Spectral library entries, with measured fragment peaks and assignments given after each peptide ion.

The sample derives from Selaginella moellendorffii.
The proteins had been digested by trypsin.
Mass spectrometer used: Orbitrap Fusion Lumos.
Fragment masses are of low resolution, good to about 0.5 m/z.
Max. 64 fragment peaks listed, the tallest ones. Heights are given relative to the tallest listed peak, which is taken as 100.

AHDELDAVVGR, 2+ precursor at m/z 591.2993
209.2	10	b2
219.0	8	?
279.2	8	?
320.2	11	?
453.4	11	b4
454.4	8	?
473.8	11	?
477.6	6	?
489.6	16	?
490.5	6	?
501.4	16	y5
502.4	5	y5+i
520.2	24	?
521.2	6	?
524.5	7	?
538.6	6	?
542.4	10	?
551.0	7	?
552.2	5	?
556.0	28	y10(2+)
556.7	19	?
558.6	10	?
559.9	17	?
561.0	8	?
564.2	7	?
566.4	13	b5
568.7	12	?
569.8	13	?
573.1	29	?
573.9	61	?
574.5	40	?
575.9	8	?
576.8	9	?
578.0	7	?
578.8	10	?
579.7	31	?
580.8	15	?
581.7	33	?
582.4	34	p-18(2+)
583.0	100	?
584.8	5	?
616.5	17	y6
680.1	31	?
681.4	19	?
682.5	6	?
727.6	14	?
728.6	8	?
729.6	17	y7
730.7	7	y7+i
752.6	6	b7
755.6	6	?
800.7	8	?
851.7	10	b8
858.7	21	y8
859.7	6	y8+i
863.6	98	?
864.5	7	?
950.8	10	b9
951.7	7	b9+i
964.6	17	?
973.7	74	y9
974.7	42	y9+i
975.6	7	?
1034.8	8	?
Certainty: very strong

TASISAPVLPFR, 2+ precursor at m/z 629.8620
419.4	18	y3
423.9	6	?
430.4	7	?
495.3	12	?
503.4	6	?
513.4	18	b6-18
531.6	12	b6
532.6	6	?
543.9	6	?
549.8	7	?
553.9	8	?
563.5	10	?
573.1	6	?
580.7	7	?
586.2	6	?
589.7	6	?
595.0	13	?
598.4	7	?
607.3	5	?
611.5	10	?
612.4	17	?
614.1	12	?
615.5	6	?
616.5	8	?
617.3	6	?
618.0	15	?
619.1	8	?
620.2	24	?
621.2	43	p-18(2+)
662.7	9	?
685.5	12	?
716.7	10	?
722.8	6	?
723.5	15	?
727.8	8	?
728.6	69	y6
729.7	23	y6+i
748.6	6	?
751.6	6	?
754.0	5	?
755.6	8	?
760.1	7	?
766.3	100	?
767.0	25	?
774.2	11	?
780.6	6	?
789.7	5	?
790.4	8	?
799.7	13	y7
800.8	7	y7+i
805.4	5	?
813.8	9	?
819.7	5	?
822.8	12	?
829.9	19	?
830.7	23	?
831.7	7	?
850.4	6	?
859.4	5	?
886.7	20	y8
887.8	14	y8+i
933.7	14	?
957.7	6	?
1008.8	7	?
Certainty: very strong

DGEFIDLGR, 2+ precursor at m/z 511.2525
302.2	8	b3
328.8	11	?
345.4	6	y3
397.4	8	?
405.8	100	?
438.4	18	?
444.3	8	?
448.5	8	?
449.3	17	b4
450.3	6	b4+i
453.7	6	?
460.3	29	y4
461.6	6	?
472.3	7	?
474.1	9	?
478.4	11	?
479.4	6	?
486.9	8	?
490.3	8	?
491.3	7	?
492.6	15	?
493.5	12	?
494.4	7	?
496.0	8	?
496.9	8	?
498.7	17	?
499.7	23	?
501.1	14	?
502.1	69	p-18(2+)
503.0	33	?
504.4	22	?
535.4	6	?
544.4	8	b5-18
562.4	18	b5
573.4	31	y5
574.6	10	y5+i
576.5	6	?
577.5	6	?
578.5	9	?
597.8	8	?
600.2	13	?
607.4	15	?
608.6	6	?
614.6	20	?
615.2	13	?
618.8	10	?
637.3	6	?
642.4	11	?
643.3	8	?
644.4	7	?
650.8	18	?
652.7	7	?
656.5	13	?
657.6	9	?
660.5	7	?
664.7	10	?
665.7	7	?
680.4	6	?
682.6	6	?
720.6	38	y6
721.6	15	y6+i
793.7	8	?
810.7	27	?
875.7	9	?
Certainty: very strong

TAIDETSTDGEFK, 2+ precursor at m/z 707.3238
530.4	18	b5
608.6	12	?
621.5	64	y11(2+)
640.6	43	?
641.6	26	?
642.6	17	?
643.5	21	?
645.0	13	?
647.0	19	?
649.1	26	?
650.3	20	?
659.1	22	?
662.6	14	?
663.5	16	?
664.7	17	?
667.5	16	?
670.3	16	?
671.3	21	?
674.6	21	?
675.6	15	?
676.8	26	?
678.6	15	?
679.8	31	?
680.8	31	?
683.2	22	?
684.8	20	?
685.7	36	?
686.6	31	?
687.4	52	?
688.6	50	?
689.5	84	?
690.6	28	?
691.6	14	?
692.7	45	?
694.1	29	?
695.2	63	?
696.2	60	?
697.3	47	?
697.9	61	?
698.6	100	p-18(2+)
764.4	13	?
765.4	23	?
766.7	13	?
774.1	12	?
783.7	31	y7
786.0	18	?
798.9	14	?
820.8	13	?
848.9	15	?
869.4	24	?
870.5	13	?
884.6	60	y8
885.8	19	y8+i
894.6	13	?
903.7	28	?
945.8	54	?
946.7	14	?
953.9	21	?
960.3	78	?
1013.6	19	y9
1120.8	23	b11
1128.8	53	y10
1129.8	27	y10+i
1241.8	18	y11
Certainty: very strong

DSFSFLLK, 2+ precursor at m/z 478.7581
175.1	5	a2
203.1	17	b2
260.3	4	y2
267.3	20	?
268.2	2	?
283.2	4	?
295.2	22	?
296.2	3	?
304.2	5	?
322.2	3	a3
332.2	20	b3-18
350.3	3	b3
366.2	14	?
367.4	3	?
368.4	3	?
371.1	2	?
378.0	11	y6(2+)
386.5	4	?
397.7	2	?
419.4	4	b4-18
421.4	5	y7(2+)
425.3	3	?
435.3	5	?
437.3	15	b4
442.4	2	?
443.3	4	?
444.3	2	?
455.8	3	?
460.7	29	?
461.3	19	?
462.2	3	?
465.4	17	?
466.4	7	?
468.1	3	?
470.0	100	p-18(2+)
471.0	3	?
492.4	46	?
493.4	11	?
520.5	11	y4
521.5	3	y4+i
522.4	4	?
533.2	4	?
554.4	4	?
563.5	10	?
591.6	20	?
592.5	9	?
607.5	64	y5
608.5	19	y5+i
635.7	6	?
644.9	5	?
662.5	80	?
663.5	30	?
679.5	7	b6-18
680.6	2	b6-18+i
697.4	5	b6
698.5	3	?
754.6	95	y6
755.6	37	y6+i
756.8	2	?
792.6	10	b7-18
793.6	5	b7-18+i
809.7	3	?
810.6	15	b7
811.7	4	b7+i
Certainty: very strong